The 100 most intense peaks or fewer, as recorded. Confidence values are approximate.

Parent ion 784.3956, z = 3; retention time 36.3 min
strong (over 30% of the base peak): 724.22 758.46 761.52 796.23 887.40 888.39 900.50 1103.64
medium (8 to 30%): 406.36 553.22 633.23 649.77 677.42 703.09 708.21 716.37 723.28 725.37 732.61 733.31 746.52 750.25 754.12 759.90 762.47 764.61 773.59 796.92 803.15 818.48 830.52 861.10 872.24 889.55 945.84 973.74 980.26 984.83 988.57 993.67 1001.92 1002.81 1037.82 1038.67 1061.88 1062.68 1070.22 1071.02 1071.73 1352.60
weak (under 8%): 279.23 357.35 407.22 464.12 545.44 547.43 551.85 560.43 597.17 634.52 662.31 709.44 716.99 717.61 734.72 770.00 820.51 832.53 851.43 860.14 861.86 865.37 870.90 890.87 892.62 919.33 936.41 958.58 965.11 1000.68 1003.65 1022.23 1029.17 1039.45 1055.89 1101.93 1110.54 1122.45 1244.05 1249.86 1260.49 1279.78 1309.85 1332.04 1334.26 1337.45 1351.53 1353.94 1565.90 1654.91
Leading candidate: IVYSGIQPSGTFTIGNYFGAMK
Match probability: 99%
Also possible: -
Mods: none; Formula: C109H163N25O31S; Monoisotopic mass: 2350.1668 Da; Mass error: -0.8 ppm; Explained intensity: 41%; Bonds covered: 13 of 21; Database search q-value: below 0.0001; Protein: Tryptophan--tRNA ligase (trpS, A0AAC9W2Z0); Location: 8-29; Observed mass: 2350.165 Da; Order not fixed by the main ion series: I1-V2, S4-I6, P8-T11, F12-T13, M21-K22
Ions assigned: 406.36 y4; 553.22 y5; 716.37 y6; 830.52 y7; 887.40 y8; 1000.68 y9; 796.23 y15^2; 860.14 y16^2; 988.57 y19^2; 1070.22 y20^2; 633.23 b6; 1103.64 b11; 1351.53 b13; 818.48 b16^2; 973.74 b18^2; 1001.92 b19^2; 1037.82 b20^2; 724.22 b14-H2O^2; 761.52 b7 or b15^2; 888.39 y8 isotope

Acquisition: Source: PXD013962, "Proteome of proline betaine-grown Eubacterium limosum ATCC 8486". Sample origin: Eubacterium limosum. Experimental condition: strain: ATCC 8486; material: cells; medium: defined medium with 50 mM proline betaine; treatment: growth substrate proline betaine. Proteins were digested with trypsin. Source instrument: Orbitrap Fusion. Fragment masses are of low resolution, good to about 0.5 m/z.